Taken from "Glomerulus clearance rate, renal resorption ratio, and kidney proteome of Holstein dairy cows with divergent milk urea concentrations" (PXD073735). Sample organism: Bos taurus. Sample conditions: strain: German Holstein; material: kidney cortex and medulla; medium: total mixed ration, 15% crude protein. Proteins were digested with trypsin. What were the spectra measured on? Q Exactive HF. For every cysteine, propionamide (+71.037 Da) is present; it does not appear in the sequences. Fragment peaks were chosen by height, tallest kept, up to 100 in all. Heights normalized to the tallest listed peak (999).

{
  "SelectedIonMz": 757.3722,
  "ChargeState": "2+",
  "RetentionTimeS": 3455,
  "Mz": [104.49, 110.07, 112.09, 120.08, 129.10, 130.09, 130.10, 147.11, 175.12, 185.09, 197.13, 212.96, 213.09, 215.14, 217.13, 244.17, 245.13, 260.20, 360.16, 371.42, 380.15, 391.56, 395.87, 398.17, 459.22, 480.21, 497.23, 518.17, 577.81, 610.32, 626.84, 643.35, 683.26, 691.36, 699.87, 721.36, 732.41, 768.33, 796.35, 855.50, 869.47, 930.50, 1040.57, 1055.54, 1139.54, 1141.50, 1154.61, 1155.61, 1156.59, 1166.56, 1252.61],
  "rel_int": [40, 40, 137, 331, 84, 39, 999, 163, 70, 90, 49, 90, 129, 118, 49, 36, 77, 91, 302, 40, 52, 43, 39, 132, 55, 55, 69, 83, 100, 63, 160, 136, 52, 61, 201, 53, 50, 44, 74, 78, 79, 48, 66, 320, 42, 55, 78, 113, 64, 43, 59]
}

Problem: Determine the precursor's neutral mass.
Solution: Take the m/z, subtract 1.00728, multiply what remains by 2, and you get 1512.730 Da.

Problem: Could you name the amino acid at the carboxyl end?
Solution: Residue: lysine (K).

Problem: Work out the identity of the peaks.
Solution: 110.07 = imm. H | 120.08 = imm. F | 129.10 = y1-18 | 130.09 = y1-17 | 147.11 = y1 | 185.09 = a2 | 213.09 = b2 | 260.20 = y2 | 360.16 = b3 | 459.22 = b4 | 577.81 = y10^2 | 691.36 = y12-17^2 | 699.87 = y12^2 | 732.41 = y6 | 869.47 = y7 | 1055.54 = y9 | 1154.61 = y10

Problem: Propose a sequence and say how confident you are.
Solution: DPFVGEHTEEILK
Confidence: 90%
Other candidates: none in contention

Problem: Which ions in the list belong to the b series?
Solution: b2, b3 and b4.